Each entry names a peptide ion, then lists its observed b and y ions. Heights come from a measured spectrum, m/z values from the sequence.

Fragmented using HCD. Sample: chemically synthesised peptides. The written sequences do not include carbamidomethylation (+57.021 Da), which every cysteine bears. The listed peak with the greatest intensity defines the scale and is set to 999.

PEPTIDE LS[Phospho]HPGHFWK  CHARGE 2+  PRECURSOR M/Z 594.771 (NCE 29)
	147.113 : 160 "y1"
	333.192 : 140 "y2"
	386.200 : 30 "y6²⁺"
	454.730 : 110 "y7²⁺"
	480.261 : 80 "y3"
	617.319 : 40 "y4"
	674.341 : 50 "y5"
	771.394 : 999 "y6"
	908.453 : 20 "y7"

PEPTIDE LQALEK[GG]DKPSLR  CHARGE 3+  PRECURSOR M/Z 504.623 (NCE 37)
	175.119 : 220 "y1"
	236.648 : 30 "y4²⁺"
	242.150 : 300 "b2"
	288.203 : 30 "y2"
	300.695 : 20 "y5²⁺"
	313.187 : 90 "b3"
	358.208 : 10 "y6²⁺"
	375.235 : 90 "y3"
	472.288 : 999 "y4"
	479.277 : 300 "y7²⁺"
	543.799 : 230 "y8²⁺"
	600.383 : 519 "y5"
	635.859 : 290 "y10²⁺"
	699.889 : 20 "y11²⁺"
	715.410 : 360 "y6"
	957.548 : 130 "y7"
	1086.590 : 120 "y8"
	1199.674 : 30 "y9"

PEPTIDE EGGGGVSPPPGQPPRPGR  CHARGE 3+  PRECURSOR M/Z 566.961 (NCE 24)
	358.136 : 20 "b5"
	457.204 : 90 "b6"
	481.270 : 20 "y9²⁺"
	529.796 : 120 "y10²⁺"
	544.236 : 70 "b7"
	578.323 : 979 "y11²⁺"
	621.839 : 999 "y12²⁺"
	671.373 : 80 "y13²⁺"
	699.884 : 50 "y14²⁺"
	728.394 : 30 "y15²⁺"
	756.905 : 20 "y16²⁺"

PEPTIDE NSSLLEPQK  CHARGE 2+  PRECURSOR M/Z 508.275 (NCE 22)
	147.113 : 120 "y1"
	202.082 : 999 "b2"
	289.114 : 150 "b3"
	364.221 : 50 "y6²⁺"
	372.224 : 599 "y3"
	402.198 : 170 "b4"
	407.737 : 50 "y7²⁺"
	451.253 : 160 "y8²⁺"
	501.267 : 599 "y4"
	515.282 : 140 "b5"
	614.351 : 879 "y5"
	644.325 : 110 "b6"
	727.435 : 509 "y6"
	814.467 : 999 "y7"
	901.499 : 110 "y8"

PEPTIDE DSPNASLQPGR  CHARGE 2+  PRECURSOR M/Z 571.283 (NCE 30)
	175.119 : 60 "y1"
	203.066 : 50 "b2"
	232.140 : 20 "y2"
	329.193 : 450 "y3"
	414.162 : 20 "b4"
	457.252 : 170 "y4"
	470.254 : 999 "y9²⁺"
	485.199 : 80 "b5"
	570.336 : 200 "y5"
	657.368 : 410 "y6"
	728.405 : 290 "y7"
	842.448 : 230 "y8"
	939.501 : 130 "y9"

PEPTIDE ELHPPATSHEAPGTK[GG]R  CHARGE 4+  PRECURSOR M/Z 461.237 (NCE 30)
	175.119 : 380 "y1"
	243.134 : 60 "b2"
	259.656 : 60 "y3²⁺"
	336.693 : 739 "y5²⁺"
	380.193 : 999 "b3"
	417.257 : 440 "y2"
	455.901 : 170 "y12³⁺"
	477.246 : 290 "b4"
	485.741 : 100 "b9²⁺"
	488.251 : 360 "y13³⁺"
	518.305 : 579 "y3"
	550.262 : 300 "b10²⁺"
	571.632 : 90 "y15³⁺"
	575.326 : 470 "y4"
	585.781 : 500 "b11²⁺"
	634.821 : 170 "y11²⁺"
	672.379 : 959 "y5"
	683.347 : 350 "y12²⁺"
	731.873 : 180 "y13²⁺"
	743.416 : 290 "y6"
	833.415 : 80 "b8"
	872.458 : 120 "y7"